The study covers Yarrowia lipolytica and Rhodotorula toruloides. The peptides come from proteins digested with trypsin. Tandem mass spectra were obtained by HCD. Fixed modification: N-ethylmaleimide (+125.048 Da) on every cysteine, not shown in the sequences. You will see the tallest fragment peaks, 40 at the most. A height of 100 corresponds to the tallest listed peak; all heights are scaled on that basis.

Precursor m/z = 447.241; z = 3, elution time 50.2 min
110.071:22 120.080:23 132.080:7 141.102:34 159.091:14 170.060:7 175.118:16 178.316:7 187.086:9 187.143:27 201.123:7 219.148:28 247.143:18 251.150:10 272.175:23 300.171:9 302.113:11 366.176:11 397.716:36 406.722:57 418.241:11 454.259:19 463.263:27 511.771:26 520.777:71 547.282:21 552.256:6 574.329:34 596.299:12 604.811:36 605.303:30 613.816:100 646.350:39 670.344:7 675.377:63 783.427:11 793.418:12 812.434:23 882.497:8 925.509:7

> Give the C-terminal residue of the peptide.
R, that is, arginine.

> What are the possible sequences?
LWDLHTGQTIR (very likely); else LWDIHTGQTIR (long shot)
The sequence fits with Ile and with Leu.

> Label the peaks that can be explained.
imm H: 110.071
imm W: 159.091
y1+: 175.118
int(LH): 251.150
a2+: 272.175
b2+: 300.171
int(WD): 302.113
int(DLH): 366.176
y7-H2O++: 397.716
y7++: 406.722
y8-H2O++: 454.259
y8++: 463.263
y9-H2O++: 511.771
y9++: 520.777
int(WDLH): 552.256
y5+: 574.329
y10-H2O++: 604.811
y10-NH3++: 605.303
y10++: 613.816
y6+: 675.377
y7+: 812.434

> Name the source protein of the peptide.
RHTO0S01e08966g1_1 (RHTO0S_01e08966g, A0A061AEA9, Rhodotorula toruloides), residues 719 to 729 (not unique: other genes encoding it, 2).

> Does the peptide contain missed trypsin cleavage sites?
Zero.

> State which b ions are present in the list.
b2.